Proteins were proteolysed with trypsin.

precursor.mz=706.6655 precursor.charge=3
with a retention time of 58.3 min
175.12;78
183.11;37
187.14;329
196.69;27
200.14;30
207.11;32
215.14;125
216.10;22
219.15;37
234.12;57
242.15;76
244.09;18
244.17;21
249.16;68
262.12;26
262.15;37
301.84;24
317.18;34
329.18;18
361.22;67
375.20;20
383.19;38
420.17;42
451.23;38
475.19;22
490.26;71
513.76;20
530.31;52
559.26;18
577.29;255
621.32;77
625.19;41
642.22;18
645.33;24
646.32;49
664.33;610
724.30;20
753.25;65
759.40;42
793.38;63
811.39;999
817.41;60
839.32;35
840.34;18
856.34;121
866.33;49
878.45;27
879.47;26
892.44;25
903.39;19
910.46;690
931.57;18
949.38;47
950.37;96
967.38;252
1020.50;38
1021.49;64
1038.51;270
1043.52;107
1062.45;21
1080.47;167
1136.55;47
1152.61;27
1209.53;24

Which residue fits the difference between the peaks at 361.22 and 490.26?
The interval measures 129.04 and matches glutamate (E), residue mass 129.04.

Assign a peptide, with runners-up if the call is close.
1. TINTM[Oxidation]M[Oxidation]DQLQVFSSEVSR 0.99

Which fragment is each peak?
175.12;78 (y1)
183.11;37 (none)
187.14;329 (a2)
196.69;27 (none)
200.14;30 (none)
207.11;32 (none)
215.14;125 (b2)
216.10;22 (internal NT)
219.15;37 (none)
234.12;57 (none)
242.15;76 (internal QL)
244.09;18 (internal DQ)
244.17;21 (none)
249.16;68 (none)
262.12;26 (none)
262.15;37 (y2)
301.84;24 (none)
317.18;34 (none)
329.18;18 (b3)
361.22;67 (y3)
375.20;20 (none)
383.19;38 (none)
420.17;42 (none)
451.23;38 (none)
475.19;22 (none)
490.26;71 (y4)
513.76;20 (none)
530.31;52 (none)
559.26;18 (b5-H2O)
577.29;255 (y5)
621.32;77 (none)
625.19;41 (none)
642.22;18 (none)
645.33;24 (none)
646.32;49 (y6-H2O)
664.33;610 (y6)
724.30;20 (b6)
753.25;65 (none)
759.40;42 (none)
793.38;63 (y7-H2O)
811.39;999 (y7)
817.41;60 (none)
839.32;35 (b7)
840.34;18 (none)
856.34;121 (none)
866.33;49 (none)
878.45;27 (none)
879.47;26 (none)
892.44;25 (y8-H2O)
903.39;19 (b8-CH4SO)
910.46;690 (y8)
931.57;18 (none)
949.38;47 (b8-H2O)
950.37;96 (b8-NH3)
967.38;252 (b8)
1020.50;38 (y9-H2O)
1021.49;64 (y9-NH3)
1038.51;270 (y9)
1043.52;107 (none)
1062.45;21 (b9-H2O)
1080.47;167 (b9)
1136.55;47 (none)
1152.61;27 (none)
1209.53;24 (none)
Further peaks fit a co-eluting peptide: NFIDYEEYPQTADIQNR [z=3] - 262.12 is b2, 375.20 is b3, 530.31 is y4, 645.33 is y5, 817.41 is y7